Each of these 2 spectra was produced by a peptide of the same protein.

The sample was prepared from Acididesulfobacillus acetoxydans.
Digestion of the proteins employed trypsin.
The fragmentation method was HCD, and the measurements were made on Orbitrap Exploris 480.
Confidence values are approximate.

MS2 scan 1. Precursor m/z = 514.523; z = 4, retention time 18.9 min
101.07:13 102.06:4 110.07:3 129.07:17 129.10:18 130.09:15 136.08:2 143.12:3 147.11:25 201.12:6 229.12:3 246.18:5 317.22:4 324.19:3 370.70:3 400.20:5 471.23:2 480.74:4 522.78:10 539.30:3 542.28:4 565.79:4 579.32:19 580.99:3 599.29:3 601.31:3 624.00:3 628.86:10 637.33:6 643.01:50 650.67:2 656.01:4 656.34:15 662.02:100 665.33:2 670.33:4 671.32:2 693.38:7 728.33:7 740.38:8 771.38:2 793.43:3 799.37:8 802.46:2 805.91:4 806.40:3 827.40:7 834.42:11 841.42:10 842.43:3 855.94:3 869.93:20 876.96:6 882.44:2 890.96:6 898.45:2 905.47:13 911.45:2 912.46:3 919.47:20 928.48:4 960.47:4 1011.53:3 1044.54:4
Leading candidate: AGGERAQEVLNQAREEAVK, very strong, 99%
Labelled peaks: a2 = 101.07, imm(E) = 102.06, b2 = 129.07, y1-H2O = 129.10, y1-NH3 = 130.09, y1 = 147.11, internal EV-CO = 201.12, internal EV = 229.12, y2 = 246.18, y3 = 317.22, internal GGER = 400.20, b5 = 471.23, y9²⁺ = 522.78, b6 = 542.28, y10²⁺ = 579.32, y15³⁺ = 580.99, y16³⁺ = 624.00, y11²⁺ = 628.86, y17³⁺ = 643.01, y18³⁺ = 662.02, b7 = 670.33, y12²⁺ = 693.38, a8 = 771.38, b8 = 799.37, b16²⁺ = 869.93, b9 = 898.45, b10 = 1011.53, y9 = 1044.54

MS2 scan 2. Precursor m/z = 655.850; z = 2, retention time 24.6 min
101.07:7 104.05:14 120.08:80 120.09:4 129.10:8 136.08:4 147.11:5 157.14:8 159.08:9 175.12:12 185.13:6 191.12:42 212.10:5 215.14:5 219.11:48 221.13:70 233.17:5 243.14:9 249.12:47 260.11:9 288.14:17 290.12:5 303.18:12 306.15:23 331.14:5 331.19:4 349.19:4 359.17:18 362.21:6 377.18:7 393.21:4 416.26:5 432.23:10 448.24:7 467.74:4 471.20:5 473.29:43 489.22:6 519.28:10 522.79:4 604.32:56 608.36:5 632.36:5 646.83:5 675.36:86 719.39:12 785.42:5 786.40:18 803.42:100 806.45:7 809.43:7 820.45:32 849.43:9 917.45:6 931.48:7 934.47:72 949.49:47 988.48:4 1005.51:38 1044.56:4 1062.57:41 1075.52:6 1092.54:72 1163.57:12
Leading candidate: TFIETSLATAEK, very strong, 99%
Labelled peaks: imm(F) = 120.08, y1-H2O = 129.10, y1 = 147.11, a2 = 221.13, b2 = 249.12, b3 = 362.21, y4 = 448.24, y5 = 519.28, y10-H2O²⁺ = 522.79, y6 = 632.36, p-H2O²⁺ = 646.83, y7 = 719.39, y8-NH3 = 803.42, y8 = 820.45, y9-H2O = 931.48, y9 = 949.49, y10-H2O = 1044.56, y10 = 1062.57
Apparently also in the isolation window: FASAMQAMGIQR (2+, m/z 655.83): y1 = 175.12, b2 = 219.11, y2 = 303.18, b3 = 306.15, b4 = 377.18, y3 = 416.26, y4 = 473.29, y5 = 604.32, y6 = 675.36, y8 = 934.47, y9 = 1005.51, y10 = 1092.54, y11 = 1163.57

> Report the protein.
ATP synthase subunit b (atpF, A0A8S0X330).

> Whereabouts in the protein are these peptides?
TFIETSLATAEK (40-51), AGGERAQEVLNQAREEAVK (84-102).

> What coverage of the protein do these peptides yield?
Sequence coverage is 19% (31 of 162 residues).